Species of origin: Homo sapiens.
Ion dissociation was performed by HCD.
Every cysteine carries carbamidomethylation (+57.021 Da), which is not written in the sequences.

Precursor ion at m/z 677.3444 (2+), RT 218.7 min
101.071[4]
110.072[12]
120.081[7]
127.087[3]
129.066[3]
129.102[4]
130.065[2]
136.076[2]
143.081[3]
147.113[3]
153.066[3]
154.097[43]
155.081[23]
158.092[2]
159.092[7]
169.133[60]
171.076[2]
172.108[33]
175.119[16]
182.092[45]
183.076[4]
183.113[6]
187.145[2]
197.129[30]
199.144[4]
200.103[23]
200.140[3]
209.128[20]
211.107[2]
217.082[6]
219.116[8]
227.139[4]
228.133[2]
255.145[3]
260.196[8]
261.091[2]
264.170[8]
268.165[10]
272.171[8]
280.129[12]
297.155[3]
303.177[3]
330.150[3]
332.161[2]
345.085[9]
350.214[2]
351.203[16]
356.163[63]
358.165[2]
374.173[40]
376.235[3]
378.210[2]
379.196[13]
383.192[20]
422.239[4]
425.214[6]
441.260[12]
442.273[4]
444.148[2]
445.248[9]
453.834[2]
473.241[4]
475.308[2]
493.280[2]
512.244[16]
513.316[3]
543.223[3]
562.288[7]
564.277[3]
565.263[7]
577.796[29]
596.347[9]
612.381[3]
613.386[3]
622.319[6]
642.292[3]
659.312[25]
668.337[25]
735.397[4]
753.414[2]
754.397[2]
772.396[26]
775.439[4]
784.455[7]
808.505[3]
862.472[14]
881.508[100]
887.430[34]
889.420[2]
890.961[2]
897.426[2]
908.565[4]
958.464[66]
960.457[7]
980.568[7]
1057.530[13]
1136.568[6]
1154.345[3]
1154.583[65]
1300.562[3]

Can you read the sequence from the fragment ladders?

In neutral form, the 2+ precursor at m/z 677.3444 has a mass of 1352.674 Da.

y series, read from the C-terminus, beginning at water plus a proton (19.018):
y1 175.119: +156.101 = R
y3 425.214: +250.095 = a gap, perhaps S + Y
y4 512.244: +87.030 = S
y5 659.312: +147.068 = F
y6 772.396: +113.084 = L/I
y7 887.430: +115.034 = D
y8 958.464: +71.034 = A
y9 1057.530: +99.066 = V
y10 1154.583: +97.053 = P
From the last y ion up to MH+: 199.10 = a gap, perhaps A + Q

b fragments, read from the N-terminus, starting with one proton (1.007):
b2 200.103: +199.096 = a gap, perhaps A + Q
b3 297.155: +97.052 = P

Putting the steps together: [gap 199.096]PVADLFS[gap 250.095]R. This is not a full sequence. Mass does not tell L from I, so L stands for either.

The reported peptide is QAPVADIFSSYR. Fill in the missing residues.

Gap 199.096 -> QA (199.096)
Gap 250.095 -> SY (250.095)
Its calculated mass is 1352.672 Da, and the precursor gives 1352.674.

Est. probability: 0.99
Peak assignments:
101.07	a1
120.08	F immonium
136.08	Y immonium
158.09	y1-NH3
169.13	internal-PV-CO
172.11	a2
175.12	y1
182.09	b2-H2O
183.08	b2-NH3
197.13	internal-PV
200.10	b2
268.17	internal-APV
280.13	b3-NH3
297.16	b3
378.21	b4-H2O
379.20	b4-NH3
383.19	internal-PVAD
425.21	y3
512.24	y4
564.28	b6-H2O
565.26	b6-NH3
577.80	y10(2+)
642.29	y5-NH3
659.31	y5
668.34	p-H2O(2+)
772.40	y6
887.43	y7
958.46	y8
1057.53	y9
1136.57	y10-H2O
1154.58	y10